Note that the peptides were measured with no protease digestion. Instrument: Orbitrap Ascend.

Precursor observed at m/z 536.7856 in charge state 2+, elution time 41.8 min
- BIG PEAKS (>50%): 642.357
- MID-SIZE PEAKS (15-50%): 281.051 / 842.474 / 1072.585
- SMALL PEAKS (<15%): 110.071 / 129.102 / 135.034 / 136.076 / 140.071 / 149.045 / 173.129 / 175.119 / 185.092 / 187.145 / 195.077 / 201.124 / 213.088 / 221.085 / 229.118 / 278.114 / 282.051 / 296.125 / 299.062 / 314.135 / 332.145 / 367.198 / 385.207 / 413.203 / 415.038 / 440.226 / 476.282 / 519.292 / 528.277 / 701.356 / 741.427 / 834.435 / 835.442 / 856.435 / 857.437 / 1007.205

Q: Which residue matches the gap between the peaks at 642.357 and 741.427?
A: Measured gap 99.070 versus residue mass 99.068: a match to valine (V).

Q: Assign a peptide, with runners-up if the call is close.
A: ETTVPEIQR [near certain]

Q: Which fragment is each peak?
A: 175.119 [y1 +R] | 642.357 [y5] | 741.427 [y6 +V] | 842.474 [y7 +T] | 332.145 [b3 +ETT] | 213.088 [b2-H2O] | 314.135 [b3-H2O] | 413.203 [b4-H2O] | 528.277 [precursor-NH3^2+] | 173.129 [internal TV-CO] | 201.124 [internal TV]

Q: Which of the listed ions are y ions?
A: y1, y5, y6 and y7.

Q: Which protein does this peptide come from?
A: Pre-mRNA-splicing factor ATP-dependent RNA helicase DHX16 (DHX16, O60231), residues 749 to 757.

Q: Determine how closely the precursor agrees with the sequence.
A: Theoretical m/z = 536.7853, thus error = +0.6 ppm.